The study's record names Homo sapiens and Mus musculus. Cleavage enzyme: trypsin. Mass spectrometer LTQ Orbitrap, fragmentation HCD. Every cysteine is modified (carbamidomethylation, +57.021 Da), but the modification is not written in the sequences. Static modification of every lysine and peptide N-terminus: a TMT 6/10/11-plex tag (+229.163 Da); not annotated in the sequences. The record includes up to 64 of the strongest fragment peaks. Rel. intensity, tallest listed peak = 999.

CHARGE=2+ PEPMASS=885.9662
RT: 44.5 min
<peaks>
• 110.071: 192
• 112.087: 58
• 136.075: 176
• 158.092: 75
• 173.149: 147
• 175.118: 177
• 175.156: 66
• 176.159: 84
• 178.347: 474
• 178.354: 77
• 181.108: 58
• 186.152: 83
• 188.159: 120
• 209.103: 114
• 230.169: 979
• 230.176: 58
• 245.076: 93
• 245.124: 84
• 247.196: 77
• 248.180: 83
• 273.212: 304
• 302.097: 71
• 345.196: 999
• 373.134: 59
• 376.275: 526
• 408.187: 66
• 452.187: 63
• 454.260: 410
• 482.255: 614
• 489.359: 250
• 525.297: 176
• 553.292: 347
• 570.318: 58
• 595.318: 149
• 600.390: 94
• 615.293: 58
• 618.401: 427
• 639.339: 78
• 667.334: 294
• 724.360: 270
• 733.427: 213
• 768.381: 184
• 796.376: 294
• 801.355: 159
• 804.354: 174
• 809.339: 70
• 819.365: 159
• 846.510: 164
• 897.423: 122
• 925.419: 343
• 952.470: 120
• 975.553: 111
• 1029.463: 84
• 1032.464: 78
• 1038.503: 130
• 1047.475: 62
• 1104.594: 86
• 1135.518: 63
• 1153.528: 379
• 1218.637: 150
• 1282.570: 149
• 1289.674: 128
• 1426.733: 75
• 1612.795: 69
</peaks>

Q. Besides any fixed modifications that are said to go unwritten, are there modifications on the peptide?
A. No, none.

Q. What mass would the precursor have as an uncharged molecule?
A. M = (m/z − 1.00728) × 2 = 1769.918 Da.

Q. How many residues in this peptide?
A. 11 amino acid residues.

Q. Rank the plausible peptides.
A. {"DHANEELDELK": "99%"}

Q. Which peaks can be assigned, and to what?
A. 376.275 = y1, 489.359 = y2, 618.401 = y3, 733.427 = y4, 846.510 = y5, 975.553 = y6, 1104.594 = y7, 1218.637 = y8, 1289.674 = y9, 1426.733 = y10, 345.196 = b1, 482.255 = b2, 553.292 = b3, 667.334 = b4, 796.376 = b5, 925.419 = b6, 1038.503 = b7, 1153.528 = b8, 1282.570 = b9, 600.390 = y3-H2O, 1135.518 = b8-H2O, 454.260 = a2, 525.297 = a3, 639.339 = a4, 768.381 = a5, 897.423 = a6, 181.108 = internal HA-CO, 209.103 = internal HA, 245.076 = internal DE, 373.134 = internal NEE, 452.187 = internal HANE, 110.071 = imm. H, 230.169 = tag ion

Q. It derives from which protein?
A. Golgin subfamily B member 1 (GOLGB1, Q14789, Homo sapiens), residues 2748 to 2758.

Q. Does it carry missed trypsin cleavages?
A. None present.